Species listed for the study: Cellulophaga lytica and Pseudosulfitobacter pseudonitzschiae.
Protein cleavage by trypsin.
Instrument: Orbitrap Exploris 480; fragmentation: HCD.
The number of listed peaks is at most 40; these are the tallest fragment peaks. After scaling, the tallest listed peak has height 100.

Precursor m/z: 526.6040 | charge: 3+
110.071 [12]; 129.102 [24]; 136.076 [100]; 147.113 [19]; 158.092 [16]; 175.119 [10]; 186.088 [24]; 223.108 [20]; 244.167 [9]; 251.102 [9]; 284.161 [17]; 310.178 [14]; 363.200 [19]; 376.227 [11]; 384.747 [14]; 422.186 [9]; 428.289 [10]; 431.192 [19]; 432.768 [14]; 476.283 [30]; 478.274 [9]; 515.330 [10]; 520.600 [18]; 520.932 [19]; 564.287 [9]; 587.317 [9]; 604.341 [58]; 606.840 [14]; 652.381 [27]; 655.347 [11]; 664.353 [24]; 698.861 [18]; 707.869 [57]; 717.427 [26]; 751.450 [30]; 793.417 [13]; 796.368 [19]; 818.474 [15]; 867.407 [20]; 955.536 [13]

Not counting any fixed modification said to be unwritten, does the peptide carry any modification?
No, nothing to report.

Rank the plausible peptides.
YSDKEHTLQITSR - 0.99

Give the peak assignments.
ion	m/z
imm. H	110.07
imm. Y	136.08
y1-NH3	158.09
y1	175.12
a2	223.11
b2	251.10
y3	363.20
b7-H2O++	422.19
b7++	431.19
y4	476.28
y8++	478.27
prec-H2O+++	520.60
prec-NH3+++	520.93
y5-NH3	587.32
y5	604.34
y10++	606.84
y11-H2O++	655.35
y11++	664.35
y12-H2O++	698.86
y12++	707.87
y6	717.43
y7	818.47
y8	955.54
Likely co-fragmented peptide: STIVHSPAIK, charge 2, m/z 526.81; its peaks: y1 147.11, y4 428.29, y6 652.38, y7 751.45, b8 793.42